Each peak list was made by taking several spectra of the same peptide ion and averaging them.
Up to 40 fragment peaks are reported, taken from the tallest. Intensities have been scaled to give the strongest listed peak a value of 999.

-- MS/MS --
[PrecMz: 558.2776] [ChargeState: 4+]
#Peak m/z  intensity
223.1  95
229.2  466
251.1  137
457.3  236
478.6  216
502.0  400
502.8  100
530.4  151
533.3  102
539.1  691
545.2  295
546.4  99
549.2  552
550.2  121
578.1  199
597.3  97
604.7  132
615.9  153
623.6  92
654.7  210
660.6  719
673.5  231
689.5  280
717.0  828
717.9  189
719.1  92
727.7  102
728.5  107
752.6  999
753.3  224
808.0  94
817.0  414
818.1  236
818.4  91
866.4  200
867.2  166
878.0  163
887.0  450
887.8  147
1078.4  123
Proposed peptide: HYSIQPANLEFNAEGTPVSR, 0.90
PTMs: none
Molecular formula: C98H148N28O32
Theoretical neutral mass: 2229.0814 Da
Cleavages seen: 6 of 19
Taxon: Escherichia coli
Residues the ladder does not order: H1-I4, Q5-P6, A7-N8, L9-E10, F11-E14, G15-T16, P17-R20
Fragment annotation:
752.6  y14^2
660.6  y12^2
539.1  y10^2
887.0  b16^2
878.0  b16-H2O^2
530.4  y10-H2O^2
251.1  b4^2
808.0  b14^2

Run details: This sample is of Escherichia coli origin. Fragmented by CID. Fragment masses are of low resolution, good to about 0.5 m/z.